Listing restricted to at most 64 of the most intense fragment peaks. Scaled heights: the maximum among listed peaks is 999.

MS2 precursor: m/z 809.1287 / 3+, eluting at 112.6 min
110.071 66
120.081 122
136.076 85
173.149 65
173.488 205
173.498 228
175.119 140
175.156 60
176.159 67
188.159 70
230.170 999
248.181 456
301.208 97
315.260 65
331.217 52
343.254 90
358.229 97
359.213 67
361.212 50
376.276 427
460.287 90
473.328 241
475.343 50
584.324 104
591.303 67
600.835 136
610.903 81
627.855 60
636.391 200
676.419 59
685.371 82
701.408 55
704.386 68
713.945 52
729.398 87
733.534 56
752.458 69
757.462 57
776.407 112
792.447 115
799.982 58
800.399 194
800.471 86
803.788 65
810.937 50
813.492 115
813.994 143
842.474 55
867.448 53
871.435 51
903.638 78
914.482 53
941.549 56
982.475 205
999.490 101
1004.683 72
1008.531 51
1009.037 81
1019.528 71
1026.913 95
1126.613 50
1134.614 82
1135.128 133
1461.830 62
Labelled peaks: 376.276 is y1; 733.534 is y2; 903.638 is y4; 1004.683 is y5; 713.945 is y8++; 813.492 is y10++; 301.208 is b1; 358.229 is b2; 584.324 is b4; 685.371 is b5; 800.399 is b6; 871.435 is b7; 999.490 is b8; 982.475 is b8-NH3; 120.081 is Imm-F; 230.170 is tag ion; 813.994 is y10++ 13C
Assignment: [+229.1629]-AGPETDAQFQFTGIK[+229.1629]K[+229.1629]
Estimated confidence: 99%
Modified residues: a TMT 6/10/11-plex tag on the N-terminus, a TMT 6/10/11-plex tag on K15 and a TMT 6/10/11-plex tag on K16; Formula: C102[13C]12H180N23[15N]3O31; Precursor mass error: +0.9 ppm; Share of listed intensity explained: 40%; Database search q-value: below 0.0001; Source protein: ATP synthase membrane subunit k (ATP5MK, A0A4X1TN07); Measured neutral mass: 2424.364 Da

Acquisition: Sample from Sus scrofa domesticus. The digestion used trypsin. Instrument: Orbitrap Fusion; fragmentation: HCD.